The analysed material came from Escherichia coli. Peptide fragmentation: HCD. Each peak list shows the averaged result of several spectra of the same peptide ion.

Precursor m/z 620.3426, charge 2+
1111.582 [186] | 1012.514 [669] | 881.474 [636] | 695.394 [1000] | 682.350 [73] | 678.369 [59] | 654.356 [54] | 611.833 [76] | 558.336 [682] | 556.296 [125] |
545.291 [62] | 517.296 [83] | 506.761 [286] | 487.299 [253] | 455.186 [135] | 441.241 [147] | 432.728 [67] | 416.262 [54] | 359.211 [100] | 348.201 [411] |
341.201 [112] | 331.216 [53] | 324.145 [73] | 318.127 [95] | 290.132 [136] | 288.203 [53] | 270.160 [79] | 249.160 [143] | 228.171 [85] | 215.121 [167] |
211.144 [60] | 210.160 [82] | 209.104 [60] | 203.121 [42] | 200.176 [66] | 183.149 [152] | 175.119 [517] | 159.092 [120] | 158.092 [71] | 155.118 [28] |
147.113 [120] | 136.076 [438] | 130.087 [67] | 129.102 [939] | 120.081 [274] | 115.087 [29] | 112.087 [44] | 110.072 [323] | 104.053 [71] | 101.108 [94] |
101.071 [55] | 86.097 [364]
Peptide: KVMWHAAQIR (almost certain)
Modified residues: none; Elemental formula: C56H90N18O12S; Bond coverage: 9 of 9; Residues the ladder does not order: none
Fragment matches:
1111.582 [186] y9+ | 1012.514 [669] y8+ | 881.474 [636] y7+ | 695.394 [1000] y6+ | 682.350 [73] b5+ | 678.369 [59] y6-NH3+ | 654.356 [54] a5+ | 611.833 [76] p-NH3++ | 558.336 [682] y5+ | 556.296 [125] y9++ |
545.291 [62] b4+ | 517.296 [83] a4+ | 506.761 [286] y8++ | 487.299 [253] y4+ | 455.186 [135] int(MWH) | 441.241 [147] y7++ | 432.728 [67] y7-NH3++ | 416.262 [54] y3+ | 359.211 [100] b3+ | 348.201 [411] y6++ |
341.201 [112] b3-H2O+ | 331.216 [53] a3+ | 324.145 [73] int(WH) | 318.127 [95] int(MW) | 290.132 [136] int(MW-CO) | 288.203 [53] y2+ | 270.160 [79] ? | 249.160 [143] ? | 228.171 [85] b2+ | 215.121 [167] ? |
211.144 [60] b2-NH3+ | 210.160 [82] b2-H2O+ | 209.104 [60] int(HA) | 203.121 [42] ? | 200.176 [66] a2+ | 183.149 [152] ? | 175.119 [517] y1+ | 159.092 [120] W immonium | 158.092 [71] y1-NH3+ | 155.118 [28] ? |
147.113 [120] ? | 136.076 [438] ? | 130.087 [67] ? | 129.102 [939] ? | 120.081 [274] ? | 115.087 [29] ? | 112.087 [44] R-NH3 immonium | 110.072 [323] H immonium | 104.053 [71] M immonium | 101.108 [94] a1+ |
101.071 [55] Q immonium | 86.097 [364] L/I immonium